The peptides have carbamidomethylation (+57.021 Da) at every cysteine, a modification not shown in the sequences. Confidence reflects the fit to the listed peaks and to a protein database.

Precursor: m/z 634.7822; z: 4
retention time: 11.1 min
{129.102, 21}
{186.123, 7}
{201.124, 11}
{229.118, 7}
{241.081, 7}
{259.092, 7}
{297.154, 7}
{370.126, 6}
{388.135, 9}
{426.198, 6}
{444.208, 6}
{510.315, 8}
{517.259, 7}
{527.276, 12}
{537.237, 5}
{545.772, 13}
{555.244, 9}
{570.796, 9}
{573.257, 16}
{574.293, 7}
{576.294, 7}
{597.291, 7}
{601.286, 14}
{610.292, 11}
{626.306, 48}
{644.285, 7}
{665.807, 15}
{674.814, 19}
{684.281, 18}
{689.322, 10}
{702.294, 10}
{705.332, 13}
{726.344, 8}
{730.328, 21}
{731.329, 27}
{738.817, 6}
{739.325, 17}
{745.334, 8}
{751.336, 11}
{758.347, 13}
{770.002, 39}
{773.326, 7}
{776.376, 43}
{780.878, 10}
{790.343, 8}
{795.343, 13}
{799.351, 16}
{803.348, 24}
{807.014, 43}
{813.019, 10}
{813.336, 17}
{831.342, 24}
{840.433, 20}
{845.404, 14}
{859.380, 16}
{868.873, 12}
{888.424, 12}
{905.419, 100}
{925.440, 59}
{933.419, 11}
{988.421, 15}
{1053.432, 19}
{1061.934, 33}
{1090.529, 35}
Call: VEGKEEEEEEEEGKEAEENSVK (0.99)
Mods: none; Share of listed intensity explained: 50%; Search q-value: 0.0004; Protein: Anaphase-promoting complex subunit 4 WD40 domain-containing protein (PPAR00522_LOCUS13987, A0A7S0V747); Position in protein: 278-299; Order not shown by the fragments: G3-K4, E18-K22
Interpreted peaks: 129.102 = y1-H2O, 186.123 = internal GK, 201.124 = a2, 229.118 = b2, 241.081 = internal EE-H2O, 259.092 = internal EE, 370.126 = internal EEE-H2O, 388.135 = internal EEE, 444.208 = y8-H2O++, 517.259 = y9++, 545.772 = y10++, 576.294 = y5, 601.286 = y11-H2O++, 610.292 = y11++, 665.807 = y12-H2O++, 674.814 = y12++, 705.332 = y6, 730.328 = y13-H2O++, 739.325 = y13++, 770.002 = y20+++, 776.376 = y7, 795.343 = y14-NH3++, 813.019 = y21+++, 859.380 = y15-H2O++, 905.419 = y8, 988.421 = y17-H2O++, 1053.432 = y18-NH3++, 1061.934 = y18++, 1090.529 = y10

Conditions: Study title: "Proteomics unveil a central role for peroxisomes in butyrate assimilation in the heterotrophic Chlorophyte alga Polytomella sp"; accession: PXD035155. The sample was prepared from Polytomella sp. SAG 198.80. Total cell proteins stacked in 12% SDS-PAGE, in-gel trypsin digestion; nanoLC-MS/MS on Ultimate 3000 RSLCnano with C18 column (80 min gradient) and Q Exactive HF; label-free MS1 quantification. Conditions of this sample: strain: SAG 198.80; material: cells; medium: HAP medium with acetate (1 gC/L); time: exponential growth phase. The proteins underwent trypsin digestion. What were the spectra measured on? Q Exactive HF.